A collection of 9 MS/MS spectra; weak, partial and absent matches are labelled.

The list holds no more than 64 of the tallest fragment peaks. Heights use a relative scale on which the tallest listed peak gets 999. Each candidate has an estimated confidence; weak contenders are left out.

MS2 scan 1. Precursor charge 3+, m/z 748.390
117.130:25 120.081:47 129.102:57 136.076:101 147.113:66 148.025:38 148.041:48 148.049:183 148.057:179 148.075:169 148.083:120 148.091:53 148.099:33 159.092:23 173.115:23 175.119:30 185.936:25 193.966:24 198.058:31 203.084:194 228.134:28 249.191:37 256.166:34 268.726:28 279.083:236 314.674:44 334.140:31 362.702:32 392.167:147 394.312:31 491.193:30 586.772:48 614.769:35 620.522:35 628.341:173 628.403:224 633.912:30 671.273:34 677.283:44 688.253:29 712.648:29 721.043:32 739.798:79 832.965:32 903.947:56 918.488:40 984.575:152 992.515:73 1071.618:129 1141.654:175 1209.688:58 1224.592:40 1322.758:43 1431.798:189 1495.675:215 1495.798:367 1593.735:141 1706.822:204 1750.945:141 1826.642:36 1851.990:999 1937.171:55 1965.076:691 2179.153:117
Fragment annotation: 147.113 = y(1) +K | 628.403 = y(6) | 1071.618 = y(10) | 1750.945 = y(16) | 1851.990 = y(17) +T | 1965.076 = y(18) +I | 279.083 = b(2) +M[Oxidation]M | 392.167 = b(3) +I | 586.772 = b(10)++ | 129.102 = y(1)-H2O | 159.092 = imm W
Leading candidate: M[Oxidation]MITSQDVLHSWAVPTLGLK
How sure: 0.60
Could also be: MM[Oxidation]ITSQDVLHSWAVPTLGLK [0.25]

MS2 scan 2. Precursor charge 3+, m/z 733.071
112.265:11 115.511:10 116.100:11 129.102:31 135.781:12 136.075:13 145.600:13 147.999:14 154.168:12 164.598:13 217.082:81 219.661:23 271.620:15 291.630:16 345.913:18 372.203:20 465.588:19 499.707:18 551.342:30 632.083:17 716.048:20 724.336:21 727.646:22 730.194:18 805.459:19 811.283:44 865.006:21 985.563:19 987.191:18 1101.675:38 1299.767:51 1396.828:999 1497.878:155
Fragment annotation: 1101.675 = y(10) | 551.342 = y(10)++ | 1299.767 = y(12) +PT | 1396.828 = y(13) +P | 1497.878 = y(14) +T | 217.082 = b(2) +SE | 129.102 = y(1)-H2O
Leading candidate: SEINQQTPPTPTPRPPLPVK
How sure: 0.90

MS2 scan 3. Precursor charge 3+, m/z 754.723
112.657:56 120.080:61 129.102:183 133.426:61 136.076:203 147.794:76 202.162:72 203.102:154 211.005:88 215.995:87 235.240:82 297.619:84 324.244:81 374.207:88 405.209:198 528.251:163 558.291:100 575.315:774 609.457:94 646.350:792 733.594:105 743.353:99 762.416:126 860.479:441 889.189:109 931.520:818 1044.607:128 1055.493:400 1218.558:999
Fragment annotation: 405.209 = y(4) | 575.315 = y(6) +GI | 646.350 = y(7) +A | 860.479 = y(9) +TI | 931.520 = y(10) +A | 1044.607 = y(11) +L | 203.102 = b(2) +TT | 1055.493 = b(9) | 528.251 = b(9)++ | 1218.558 = b(10) +Y | 129.102 = y(1)-H2O | 558.291 = y(6)-NH3 | 136.076 = imm Y
Leading candidate: TTSC[Carbamidomethyl]QHLVQYLATIAGISGNK
How sure: 0.90

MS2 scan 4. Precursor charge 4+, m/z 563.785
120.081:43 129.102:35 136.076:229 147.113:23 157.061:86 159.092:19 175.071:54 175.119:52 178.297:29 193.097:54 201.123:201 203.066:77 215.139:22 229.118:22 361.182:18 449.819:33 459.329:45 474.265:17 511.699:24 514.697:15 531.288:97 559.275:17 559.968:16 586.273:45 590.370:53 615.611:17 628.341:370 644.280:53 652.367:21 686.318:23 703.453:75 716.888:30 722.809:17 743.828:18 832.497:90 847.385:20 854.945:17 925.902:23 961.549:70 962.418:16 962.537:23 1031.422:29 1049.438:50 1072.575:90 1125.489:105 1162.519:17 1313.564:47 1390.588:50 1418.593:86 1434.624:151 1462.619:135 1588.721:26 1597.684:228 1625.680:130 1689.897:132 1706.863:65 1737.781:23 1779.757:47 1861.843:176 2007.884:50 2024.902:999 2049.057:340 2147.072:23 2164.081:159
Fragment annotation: 175.119 = y(1) +R | 962.537 = y(7) | 1706.863 = y(14) | 1049.438 = b(10) | 1162.519 = b(11) +L | 1072.575 = y(8)-H2O | 1031.422 = b(10)-H2O | 559.275 = precursor-H2O++++ | 120.081 = imm F
Leading candidate: ESKSNAEESSLQRLEELFR
How sure: 0.90

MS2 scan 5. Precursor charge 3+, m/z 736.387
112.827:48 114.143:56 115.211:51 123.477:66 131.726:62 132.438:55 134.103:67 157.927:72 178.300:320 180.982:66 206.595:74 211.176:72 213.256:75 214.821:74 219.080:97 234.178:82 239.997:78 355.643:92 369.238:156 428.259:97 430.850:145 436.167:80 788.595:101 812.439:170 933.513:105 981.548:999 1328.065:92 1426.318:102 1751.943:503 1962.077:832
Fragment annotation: 981.548 = y(9) | 1962.077 = y(18)
Leading candidate: MNYARFITAASAARNPSPIR
How sure: 0.60
Could also be: something else [0.40]

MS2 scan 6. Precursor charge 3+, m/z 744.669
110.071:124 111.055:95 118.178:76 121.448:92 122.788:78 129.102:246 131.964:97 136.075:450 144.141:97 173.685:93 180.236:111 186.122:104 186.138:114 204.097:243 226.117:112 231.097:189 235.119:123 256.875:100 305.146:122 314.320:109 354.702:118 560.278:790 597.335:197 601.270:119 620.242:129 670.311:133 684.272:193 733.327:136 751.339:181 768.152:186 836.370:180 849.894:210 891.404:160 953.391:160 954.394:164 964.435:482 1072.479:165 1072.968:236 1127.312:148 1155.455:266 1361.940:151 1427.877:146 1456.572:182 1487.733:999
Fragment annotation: 204.097 = y(2) +NA | 305.146 = y(3) +T | 751.339 = b(6) | 953.391 = b(8) +SD | 1155.455 = b(10) +SD | 1456.572 = b(13) +TEA | 964.435 = b(17)++ | 620.242 = b(5)-H2O | 733.327 = b(6)-H2O | 684.272 = b(12)-H2O++ | 891.404 = b(16)-NH3++ | 110.071 = imm H | 136.075 = imm Y | 954.394 = b(8) isotope
Leading candidate: YSHSYLSDSDTEAKLTETNA
How sure: 0.90

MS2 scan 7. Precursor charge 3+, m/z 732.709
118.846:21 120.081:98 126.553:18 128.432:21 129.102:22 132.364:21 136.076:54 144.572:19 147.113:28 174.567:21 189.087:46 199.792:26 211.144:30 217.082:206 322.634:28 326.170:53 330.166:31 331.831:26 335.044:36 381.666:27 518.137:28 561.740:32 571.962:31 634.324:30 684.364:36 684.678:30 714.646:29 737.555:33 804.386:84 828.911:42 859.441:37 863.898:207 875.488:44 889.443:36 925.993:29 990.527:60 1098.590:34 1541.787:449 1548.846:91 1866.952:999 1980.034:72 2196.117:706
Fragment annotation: 147.113 = y(1) +K | 1866.952 = y(16) | 1980.034 = y(17) +I | 990.527 = y(17)++ | 217.082 = b(2) +ES | 330.166 = b(3) +I | 129.102 = y(1)-H2O | 189.087 = a(2) | 2196.117 = precursor | 211.144 = internal IP | 120.081 = imm F | 136.076 = imm Y
Leading candidate: ESISQSNYPMVNSVFIPRK
How sure: 0.60
Could also be: something else [0.40]

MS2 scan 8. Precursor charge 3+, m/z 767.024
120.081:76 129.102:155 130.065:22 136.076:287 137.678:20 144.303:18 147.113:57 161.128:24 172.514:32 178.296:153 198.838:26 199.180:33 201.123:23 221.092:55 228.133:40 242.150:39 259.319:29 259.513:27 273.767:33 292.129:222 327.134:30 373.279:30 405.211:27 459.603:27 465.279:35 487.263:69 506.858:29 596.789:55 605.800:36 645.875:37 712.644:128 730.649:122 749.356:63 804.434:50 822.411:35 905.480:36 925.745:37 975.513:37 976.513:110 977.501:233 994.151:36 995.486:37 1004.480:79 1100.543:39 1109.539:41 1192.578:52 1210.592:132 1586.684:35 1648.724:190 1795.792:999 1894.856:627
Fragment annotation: 487.263 = y(5) | 804.434 = y(8) +GFL | 905.480 = y(9) +T | 976.513 = y(10) +A | 1648.724 = y(15) | 1795.792 = y(16) +F | 1894.856 = y(17) +V | 1004.480 = y(18)++ +L | 221.092 = b(2) +YG | 292.129 = b(3) +A | 405.211 = b(4) +L | 242.150 = internal GAL | 120.081 = imm F | 136.076 = imm Y
Leading candidate: YGALVFMDEC[Carbamidomethyl]HATGFLGPTGR
How sure: 0.90

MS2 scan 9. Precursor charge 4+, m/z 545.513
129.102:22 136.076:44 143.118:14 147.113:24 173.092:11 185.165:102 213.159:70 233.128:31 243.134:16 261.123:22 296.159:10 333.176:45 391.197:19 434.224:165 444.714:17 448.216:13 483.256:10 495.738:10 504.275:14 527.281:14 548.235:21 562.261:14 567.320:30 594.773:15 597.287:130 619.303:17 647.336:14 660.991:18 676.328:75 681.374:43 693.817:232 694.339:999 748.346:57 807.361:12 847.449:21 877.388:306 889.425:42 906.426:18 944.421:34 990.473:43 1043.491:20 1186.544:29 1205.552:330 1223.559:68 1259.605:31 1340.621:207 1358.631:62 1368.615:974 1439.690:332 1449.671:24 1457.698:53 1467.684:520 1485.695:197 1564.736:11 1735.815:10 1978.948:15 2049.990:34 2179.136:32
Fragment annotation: 147.113 = y(1) +K | 333.176 = y(3) +GE | 434.224 = y(4) +T | 597.287 = y(5) +Y | 694.339 = y(6) +P | 1978.948 = y(16) | 2049.990 = y(17) +A | 1223.559 = b(10) | 693.817 = b(11)++ +Y | 1485.695 = b(12) +V | 129.102 = y(1)-H2O | 676.328 = y(6)-H2O | 296.159 = b(3)-H2O | 562.261 = b(5)-H2O | 1205.552 = b(10)-H2O | 1368.615 = b(11)-H2O | 1467.684 = b(12)-H2O | 1564.736 = b(13)-H2O | 173.092 = a(2) | 1457.698 = a(12) | 233.128 = internal PY-CO | 243.134 = internal LE | 261.123 = internal PY | 548.235 = internal PYTGE | 136.076 = imm Y
Leading candidate: EALEHKDREDYVPYTGEK
How sure: 0.99

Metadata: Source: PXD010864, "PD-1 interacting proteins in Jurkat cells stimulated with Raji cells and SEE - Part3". The sample analysed here came from Homo sapiens. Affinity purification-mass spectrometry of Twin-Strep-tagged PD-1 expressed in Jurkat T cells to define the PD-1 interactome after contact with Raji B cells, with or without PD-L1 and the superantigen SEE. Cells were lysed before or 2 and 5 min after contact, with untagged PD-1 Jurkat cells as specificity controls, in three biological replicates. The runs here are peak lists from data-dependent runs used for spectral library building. Enzyme: trypsin. Mass spectrometer: Orbitrap Fusion Lumos. Processing: isotope clusters collapsed and converted to charge 1; other peaks left as measured.